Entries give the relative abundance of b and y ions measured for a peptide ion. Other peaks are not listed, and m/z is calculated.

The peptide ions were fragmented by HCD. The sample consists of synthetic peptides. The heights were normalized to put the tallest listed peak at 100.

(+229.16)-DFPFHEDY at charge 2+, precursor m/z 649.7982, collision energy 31
736.387 [100] "b4"
559.261 [47] "b7^2"
437.226 [26] "b5^2"
501.748 [25] "b6^2"
492.266 [19] "b2"
563.210 [11] "y4"
589.318 [11] "b3"
345.197 [10] "b1"
873.446 [8] "b5"
182.081 [7] "y1"
807.331 [3] "y6"
297.108 [2] "y2"
954.399 [2] "y7"

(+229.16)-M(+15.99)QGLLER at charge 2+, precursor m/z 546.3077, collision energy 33
175.119 [100] "y1"
675.370 [19] "b4"
917.496 [15] "b6"
715.410 [13] "y6"
788.454 [12] "b5"
587.351 [10] "y5"
377.206 [8] "b1"
562.286 [8] "b3"
304.162 [3] "y2"
417.246 [2] "y3"
530.330 [2] "y4"

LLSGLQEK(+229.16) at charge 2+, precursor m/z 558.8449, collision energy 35
505.318 [100] "y2"
633.377 [98] "y3"
376.276 [91] "y1"
890.514 [62] "y6"
227.175 [36] "b2"
803.482 [31] "y5"
371.229 [18] "b4"
746.461 [15] "y4"
314.207 [7] "b3"
373.734 [4] "y4^2"
445.761 [3] "y6^2"
502.303 [3] "y7^2"
484.313 [2] "b5"
1003.599 [2] "y7"

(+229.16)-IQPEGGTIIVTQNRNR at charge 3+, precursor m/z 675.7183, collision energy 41
471.313 [100] "b2"
343.254 [76] "b1"
175.119 [41] "y1"
912.499 [27] "b7"
777.921 [21] "y14^2"
289.162 [16] "y2"
811.451 [16] "b6"
664.873 [13] "y12^2"
697.408 [13] "b4"
1025.583 [10] "b8"
788.412 [7] "y6"
394.710 [6] "y6^2"
500.786 [6] "y8^2"
841.950 [6] "y15^2"
444.244 [5] "y7^2"
729.395 [5] "y13^2"
754.430 [5] "b5"
887.481 [5] "y7"
557.328 [4] "y9^2"
568.366 [4] "b3"
926.018 [4] "b15^2"
445.263 [3] "y3"
687.365 [3] "y5"
1000.565 [3] "y8"
223.135 [2] "y3^2"
280.157 [2] "y4^2"
559.306 [2] "y4"
1138.667 [2] "b9"
607.852 [1] "y10^2"
636.363 [1] "y11^2"

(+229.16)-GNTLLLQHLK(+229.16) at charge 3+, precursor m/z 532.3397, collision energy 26
489.360 [100] "y2"
728.450 [99] "b5"
626.419 [93] "y3"
313.713 [79] "y3^2"
376.276 [77] "y1"
553.830 [73] "b8^2"
969.593 [64] "b7"
841.534 [53] "b6"
615.366 [50] "b4"
610.372 [36] "b9^2"
754.477 [27] "y4"
434.284 [25] "y5^2"
377.742 [17] "y4^2"
502.282 [16] "b3"
867.561 [10] "y5"
490.826 [7] "y6^2"
980.645 [2] "y6"
401.235 [1] "b2"

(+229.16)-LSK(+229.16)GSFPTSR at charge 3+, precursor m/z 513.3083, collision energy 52
175.119 [100] "y1"
466.302 [61] "b5^2"
343.254 [38] "b1"
460.251 [36] "y4"
422.786 [30] "b4^2"
262.151 [20] "y2"
430.286 [17] "b2"
394.276 [14] "b3^2"
751.373 [14] "y7"
539.837 [8] "b6^2"
607.320 [8] "y5"
363.199 [6] "y3"
694.352 [6] "y6"

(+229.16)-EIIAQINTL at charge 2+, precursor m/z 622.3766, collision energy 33
784.477 [100] "b5"
585.381 [39] "b3"
656.418 [39] "b4"
897.561 [36] "b6"
233.150 [18] "y2"
472.297 [16] "b2"
1011.604 [11] "b7"
359.213 [7] "b1"
132.102 [3] "y1"
347.193 [3] "y3"
460.277 [1] "y4"

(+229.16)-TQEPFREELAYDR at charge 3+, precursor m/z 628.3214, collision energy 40
175.119 [100] "y1"
588.319 [70] "b3"
623.817 [38] "b8^2"
648.323 [36] "y10^2"
459.276 [35] "b2"
637.330 [24] "y5"
895.416 [21] "y7"
680.359 [19] "b9^2"
524.246 [18] "y4"
854.923 [18] "b12^2"
715.878 [17] "b10^2"
331.218 [16] "b1"
766.373 [16] "y6"
832.440 [9] "b5"
453.209 [8] "y3"
494.774 [7] "b6^2"
290.146 [6] "y2"
559.296 [6] "b7^2"
685.372 [4] "b4"
797.409 [4] "b11^2"
1552.739 [4] "y12"
526.262 [3] "y8^2"
712.844 [3] "y11^2"
776.873 [3] "y12^2"
1246.627 [3] "b8"
599.796 [2] "y9^2"

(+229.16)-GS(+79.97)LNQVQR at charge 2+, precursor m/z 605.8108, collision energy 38
175.119 [100] "y1"
757.432 [31] "y6"
287.192 [25] "b1"
303.178 [23] "y2"
530.305 [16] "y4"
644.347 [16] "y5"
402.246 [15] "y3"
809.376 [13] "b5"
681.317 [12] "b4"
454.190 [10] "b2"
908.444 [9] "b6"
567.274 [4] "b3"

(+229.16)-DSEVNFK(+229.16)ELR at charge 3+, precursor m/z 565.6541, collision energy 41
561.272 [100] "b3"
288.203 [79] "y2"
175.119 [67] "y1"
774.383 [46] "b5"
675.883 [40] "y9^2"
704.380 [40] "b8^2"
639.858 [39] "b7^2"
660.340 [36] "b4"
345.197 [30] "b1"
760.922 [26] "b9^2"
432.229 [24] "b2"
921.452 [18] "b6"
567.845 [17] "y7^2"
1035.615 [9] "y6"
417.246 [7] "y3"
461.290 [6] "y5^2"
518.311 [6] "y6^2"
1134.683 [5] "y7"
387.755 [2] "y4^2"
1263.726 [2] "y8"

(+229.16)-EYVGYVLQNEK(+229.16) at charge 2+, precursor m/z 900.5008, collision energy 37
359.213 [100] "b1"
522.276 [94] "b2"
841.429 [75] "b5"
678.366 [64] "b4"
376.276 [51] "y1"
621.345 [47] "b3"
940.498 [47] "b6"
619.361 [36] "y3"
860.504 [36] "y5"
747.420 [29] "y4"
1179.657 [26] "y8"
505.318 [23] "y2"
1053.582 [21] "b7"
959.572 [17] "y6"
1181.640 [9] "b8"
1122.636 [8] "y7"
1278.725 [7] "y9"
1441.789 [6] "y10"
1295.683 [5] "b9"
1424.726 [5] "b10"

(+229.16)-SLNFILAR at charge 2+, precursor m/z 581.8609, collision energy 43
691.398 [100] "b4"
544.329 [91] "b3"
175.119 [86] "y1"
804.482 [36] "b5"
317.202 [26] "b1"
430.286 [18] "b2"
246.156 [12] "y2"
359.240 [10] "y3"
733.436 [10] "y6"
846.520 [10] "y7"
917.566 [10] "b6"
619.393 [8] "y5"
472.324 [6] "y4"